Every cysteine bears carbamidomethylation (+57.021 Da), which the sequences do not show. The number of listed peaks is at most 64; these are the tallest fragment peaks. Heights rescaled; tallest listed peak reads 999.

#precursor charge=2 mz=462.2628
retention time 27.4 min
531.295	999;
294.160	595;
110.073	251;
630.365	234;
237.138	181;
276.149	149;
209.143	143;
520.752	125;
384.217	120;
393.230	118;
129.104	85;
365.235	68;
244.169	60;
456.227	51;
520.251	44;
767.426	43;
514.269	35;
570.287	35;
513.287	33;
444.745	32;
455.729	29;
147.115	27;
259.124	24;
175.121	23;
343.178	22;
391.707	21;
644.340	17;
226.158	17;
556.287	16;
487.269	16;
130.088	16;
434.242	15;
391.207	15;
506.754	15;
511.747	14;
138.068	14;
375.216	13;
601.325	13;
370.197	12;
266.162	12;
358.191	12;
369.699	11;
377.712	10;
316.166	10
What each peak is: {"immonium H": 110.073, "a2": 129.104, "y1": 175.121, "int. VH-CO": 209.143, "int. VH": 237.138, "a3": 266.162, "b3-H2O": 276.149, "b3": 294.160, "y3-NH3": 316.166, "a4": 365.235, "b4-H2O": 375.216, "y7++": 384.217, "b4": 393.230, "y4": 434.242, "y5-H2O": 513.287, "y5-NH3": 514.269, "y5": 531.295, "y6": 630.365, "y7": 767.426}
Top candidate: GVHVPTTGR
Assignment confidence: 99%
Modified residues: none
Elemental formula: C39H66N14O12
Cleavages seen: 5 of 8
Protein: Threonine--tRNA ligase (thrS, A0AAW9KAG6)
Residues: 183-191
Measured neutral mass: 922.511 Da
Residues the ladder does not order: G1-V2, T6-G8

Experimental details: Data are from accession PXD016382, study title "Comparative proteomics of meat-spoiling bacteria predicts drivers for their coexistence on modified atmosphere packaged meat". Recorded for this sample: material: bacterial cells; medium: meat simulation medium; time: exponential growth phase. Proteins were subjected to digestion with trypsin. Instrument: Q Exactive HF-X; fragmentation: HCD.